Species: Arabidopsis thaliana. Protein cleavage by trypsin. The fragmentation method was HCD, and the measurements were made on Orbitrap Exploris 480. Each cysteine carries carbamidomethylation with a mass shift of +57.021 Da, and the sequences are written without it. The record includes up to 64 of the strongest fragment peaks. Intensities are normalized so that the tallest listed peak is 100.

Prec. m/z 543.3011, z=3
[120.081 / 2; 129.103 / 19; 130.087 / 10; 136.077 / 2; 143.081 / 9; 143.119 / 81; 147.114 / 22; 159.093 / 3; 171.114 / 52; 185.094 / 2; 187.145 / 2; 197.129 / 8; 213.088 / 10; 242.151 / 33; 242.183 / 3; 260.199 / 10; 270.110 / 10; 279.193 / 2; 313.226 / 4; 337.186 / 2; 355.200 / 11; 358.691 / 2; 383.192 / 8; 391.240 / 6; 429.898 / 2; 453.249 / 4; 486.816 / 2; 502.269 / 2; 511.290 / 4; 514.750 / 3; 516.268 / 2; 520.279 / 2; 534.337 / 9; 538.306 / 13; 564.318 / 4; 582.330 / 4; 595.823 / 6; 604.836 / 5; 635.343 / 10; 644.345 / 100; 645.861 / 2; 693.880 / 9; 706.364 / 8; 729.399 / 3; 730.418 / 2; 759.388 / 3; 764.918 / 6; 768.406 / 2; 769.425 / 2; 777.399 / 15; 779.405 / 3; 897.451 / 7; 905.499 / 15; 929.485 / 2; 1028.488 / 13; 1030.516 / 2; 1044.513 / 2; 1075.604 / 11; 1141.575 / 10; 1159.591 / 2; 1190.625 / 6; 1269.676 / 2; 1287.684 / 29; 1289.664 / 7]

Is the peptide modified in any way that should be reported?
No, nothing to report.

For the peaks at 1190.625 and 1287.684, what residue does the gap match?
Delta = 97.059; match: proline (P) (residue mass 97.053).

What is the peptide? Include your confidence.
VAAVPDGLKAWEMLK
Conf.: secure, 99%

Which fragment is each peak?
m/z 147.114: y1
m/z 260.199: y2
m/z 391.240: y3
m/z 520.279: y4
m/z 706.364: y5
m/z 777.399: y6
m/z 905.499: y7
m/z 453.249: y7 2+
m/z 1075.604: y9
m/z 538.306: y9 2+
m/z 1190.625: y10
m/z 595.823: y10 2+
m/z 1287.684: y11
m/z 644.345: y11 2+
m/z 693.880: y12 2+
m/z 729.399: y13 2+
m/z 764.918: y14 2+
m/z 171.114: b2
m/z 242.151: b3
m/z 129.103: y1-H2O
m/z 130.087: y1-NH3
m/z 502.269: y4-H2O
m/z 759.388: y6-H2O
m/z 1269.676: y11-H2O
m/z 635.343: y11-H2O 2+
m/z 143.119: a2
m/z 143.081: AA internal
m/z 185.094: PD-CO internal
m/z 197.129: VP internal
m/z 213.088: PD internal
m/z 270.110: PDG internal
m/z 313.226: LKA internal
m/z 383.192: AVPD internal
m/z 511.290: PDGLK internal
m/z 582.330: PDGLKA internal
m/z 159.093: Imm-W

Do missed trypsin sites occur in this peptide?
Yes; the enzyme missed 1, after K9.

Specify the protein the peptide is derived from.
Two-component response regulator-like APRR5 (APRR5, Q6LA42), residues 76 to 90 (not unique: other genes encoding it, 3).

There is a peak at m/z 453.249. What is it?
mz=453.249; ion=y7 2+; description=the last 7 residues (KAWEMLK), charge 2+